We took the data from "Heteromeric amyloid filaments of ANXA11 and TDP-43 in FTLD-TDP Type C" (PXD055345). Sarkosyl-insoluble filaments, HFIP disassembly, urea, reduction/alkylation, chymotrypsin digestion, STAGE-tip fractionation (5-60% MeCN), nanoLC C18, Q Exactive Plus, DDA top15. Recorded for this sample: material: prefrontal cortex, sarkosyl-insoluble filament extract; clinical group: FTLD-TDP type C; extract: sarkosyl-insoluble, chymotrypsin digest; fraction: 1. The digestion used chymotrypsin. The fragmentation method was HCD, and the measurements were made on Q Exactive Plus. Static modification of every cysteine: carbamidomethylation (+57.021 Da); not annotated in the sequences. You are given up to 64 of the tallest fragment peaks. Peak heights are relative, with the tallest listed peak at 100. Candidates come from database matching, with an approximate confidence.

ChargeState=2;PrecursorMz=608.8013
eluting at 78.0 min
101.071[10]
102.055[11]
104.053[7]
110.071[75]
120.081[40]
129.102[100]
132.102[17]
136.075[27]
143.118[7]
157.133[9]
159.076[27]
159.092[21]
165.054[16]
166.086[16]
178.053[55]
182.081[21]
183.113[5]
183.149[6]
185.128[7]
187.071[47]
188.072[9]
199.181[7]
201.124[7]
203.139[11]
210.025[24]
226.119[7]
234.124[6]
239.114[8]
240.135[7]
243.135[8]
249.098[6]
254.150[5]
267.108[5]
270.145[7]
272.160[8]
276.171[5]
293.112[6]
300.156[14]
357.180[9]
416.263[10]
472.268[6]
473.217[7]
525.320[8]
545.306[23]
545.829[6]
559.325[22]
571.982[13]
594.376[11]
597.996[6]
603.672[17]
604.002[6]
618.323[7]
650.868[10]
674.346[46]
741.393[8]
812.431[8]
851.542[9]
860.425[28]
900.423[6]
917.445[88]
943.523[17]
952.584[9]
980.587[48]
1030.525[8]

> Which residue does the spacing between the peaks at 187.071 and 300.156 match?
The spacing comes out at 113.085. That corresponds to leucine or isoleucine (L/I), residue mass 113.084.

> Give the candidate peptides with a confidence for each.
DALGWEERQL - near certain

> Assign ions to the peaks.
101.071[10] Imm-Q
102.055[11] Imm-E
104.053[7] none
110.071[75] none
120.081[40] none
129.102[100] none
132.102[17] y1
136.075[27] none
143.118[7] none
157.133[9] none
159.076[27] a2
159.092[21] Imm-W
165.054[16] none
166.086[16] none
178.053[55] none
182.081[21] none
183.113[5] none
183.149[6] none
185.128[7] none
187.071[47] b2
188.072[9] none
199.181[7] none
201.124[7] none
203.139[11] none
210.025[24] none
226.119[7] none
234.124[6] none
239.114[8] none
240.135[7] none
243.135[8] y2-NH3
249.098[6] none
254.150[5] none
267.108[5] none
270.145[7] none
272.160[8] a3
276.171[5] none
293.112[6] none
300.156[14] b3
357.180[9] b4
416.263[10] y3
472.268[6] none
473.217[7] none
525.320[8] none
545.306[23] y4
545.829[6] none
559.325[22] none
571.982[13] none
594.376[11] none
597.996[6] none
603.672[17] none
604.002[6] none
618.323[7] none
650.868[10] none
674.346[46] y5
741.393[8] none
812.431[8] none
851.542[9] none
860.425[28] y6
900.423[6] y7-NH3
917.445[88] y7
943.523[17] none
952.584[9] none
980.587[48] none
1030.525[8] y8